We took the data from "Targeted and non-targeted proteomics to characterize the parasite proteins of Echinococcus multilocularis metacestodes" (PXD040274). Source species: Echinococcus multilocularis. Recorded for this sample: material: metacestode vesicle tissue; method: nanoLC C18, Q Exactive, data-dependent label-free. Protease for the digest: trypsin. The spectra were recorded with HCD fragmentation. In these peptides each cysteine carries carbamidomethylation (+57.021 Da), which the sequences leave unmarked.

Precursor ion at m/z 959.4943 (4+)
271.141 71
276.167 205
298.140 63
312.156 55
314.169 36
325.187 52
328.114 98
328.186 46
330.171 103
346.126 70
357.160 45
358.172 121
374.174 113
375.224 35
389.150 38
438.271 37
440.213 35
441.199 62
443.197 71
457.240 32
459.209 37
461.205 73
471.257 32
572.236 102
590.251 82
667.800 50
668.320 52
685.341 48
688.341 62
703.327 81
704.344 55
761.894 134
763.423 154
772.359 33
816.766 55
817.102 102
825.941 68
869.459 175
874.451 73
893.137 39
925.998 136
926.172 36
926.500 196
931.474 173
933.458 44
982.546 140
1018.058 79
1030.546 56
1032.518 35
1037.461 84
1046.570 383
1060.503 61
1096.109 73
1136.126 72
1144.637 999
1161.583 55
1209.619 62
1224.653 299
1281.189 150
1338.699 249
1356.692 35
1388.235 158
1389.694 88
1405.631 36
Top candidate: MIESELSGNVVDLCPVGALLSKPYSFIARPWETR
ID confidence: 0.99
Also possible: n/a
PTMs: only the fixed ones
Theoretical neutral mass: 3833.9485 Da
Precursor error: -0.1 ppm
Matched intensity: 78%
Bonds covered: 19 of 33
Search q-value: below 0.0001
Source protein: NADH-ubiquinone oxidoreductase 75 kDa subunit, mitochondrial (EmuJ_001075900, A0A068YLU2)
Location: 240-273
Stretches of unproven order: M1-E3, S7-V10, P23-R29, P30-E32, T33-R34
Explained peaks: 1144.637 (y20^2) | 1046.570 (y18^2) | 1224.653 (y21^2) | 1338.699 (y23^2) | 276.167 (y2) | 926.500 (y15^2 M+1) | 869.459 (y14^2) | 1388.235 (y24^2) | 763.423 (y20^3) | 1281.189 (y22^2) | 982.546 (y16^2) | 925.998 (y15^2) | 761.894 (y12^2) | 358.172 (internal SGNV) | 374.174 (b3) | 817.102 (y21^3 M+1) | 572.236 (b5-18) | 328.114 (internal ESE-18) | 590.251 (b5) | 703.327 (b6) | 1018.058 (y17^2) | 1096.109 (y19^2) | 461.205 (b4) | 1136.126 (y20-17^2) | 271.141 (internal GNV) | 443.197 (b4-18) | 346.126 (internal ESE) | 825.941 (y13^2) | 688.341 (y5) | 1060.503 (b10) | 816.766 (y21^3) | 325.187 (internal PVGA) | 328.186 (internal VDL) | 357.160 (internal CPV) | 389.150 (internal DLC) | 438.271 (internal PVGAL) | 459.209 (internal IESE) | 314.169 (internal VVD) | 772.359 (b7-18)